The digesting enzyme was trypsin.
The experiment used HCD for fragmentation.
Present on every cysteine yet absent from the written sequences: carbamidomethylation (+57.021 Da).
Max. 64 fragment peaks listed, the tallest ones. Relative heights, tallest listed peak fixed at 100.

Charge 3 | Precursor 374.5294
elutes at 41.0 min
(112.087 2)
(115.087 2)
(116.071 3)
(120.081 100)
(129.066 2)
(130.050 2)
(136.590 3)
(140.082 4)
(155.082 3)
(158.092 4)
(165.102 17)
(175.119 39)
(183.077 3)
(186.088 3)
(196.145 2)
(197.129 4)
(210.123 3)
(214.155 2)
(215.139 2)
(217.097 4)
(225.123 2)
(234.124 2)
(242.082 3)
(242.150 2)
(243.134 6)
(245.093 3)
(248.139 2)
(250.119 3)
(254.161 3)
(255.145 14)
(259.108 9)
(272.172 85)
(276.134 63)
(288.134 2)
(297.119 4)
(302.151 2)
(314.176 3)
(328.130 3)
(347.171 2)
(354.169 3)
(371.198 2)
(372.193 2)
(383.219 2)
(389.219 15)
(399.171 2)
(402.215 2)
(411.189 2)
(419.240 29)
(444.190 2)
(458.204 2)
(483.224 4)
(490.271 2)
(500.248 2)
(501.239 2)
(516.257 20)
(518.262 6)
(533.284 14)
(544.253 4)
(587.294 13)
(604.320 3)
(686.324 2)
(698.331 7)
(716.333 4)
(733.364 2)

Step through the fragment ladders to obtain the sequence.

The precursor ion (m/z 374.5294, charge 3+) has a neutral mass of 1120.566 Da.

Series: y; read from: C-terminus; start: water plus a proton (19.018):
y1 175.119: +156.101 = R
y2 272.172: +97.053 = P
y3 419.240: +147.068 = F
y4 533.284: +114.044 = N
y5 604.320: +71.036 = A
y6 733.364: +129.044 = E
MH+ exceeds the last y ion by 388.21, corresponding to an unread stretch

In the b series, reading runs from the N-terminus and begins at a proton (1.007):
b2 276.134: +275.127 = a gap (could be F + Q, or K + M(+15.99), in either order)
b3 389.219: +113.085 = L/I
b4 518.262: +129.043 = E

Partial sequence: {275.127}LEANFPR. L = Leu or Ile.

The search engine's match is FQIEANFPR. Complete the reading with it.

275.127 = FQ (calculated 275.127)
Total: 1120.567 Da calculated, 1120.566 Da from the precursor.

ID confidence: 99%
Explained peaks: imm(R-NH3) = 112.09; imm(F) = 120.08; y2^2 = 136.59; y1-NH3 = 158.09; y1 = 175.12; int AN = 186.09; y3^2 = 210.12; int QI-CO = 214.16; int IE-CO = 215.14; int IE-H2O = 225.12; int QI = 242.15; int IE = 243.13; a2 = 248.14; y2-H2O = 254.16; y2-NH3 = 255.15; b2-NH3 = 259.11; y2 = 272.17; b2 = 276.13; b3-NH3 = 372.19; b3 = 389.22; y3-NH3 = 402.22; y3 = 419.24; b4-H2O = 500.25; b4-NH3 = 501.24; y4-NH3 = 516.26; b4 = 518.26; y4 = 533.28; y5-NH3 = 587.29; y5 = 604.32; y6-NH3 = 716.33; y6 = 733.36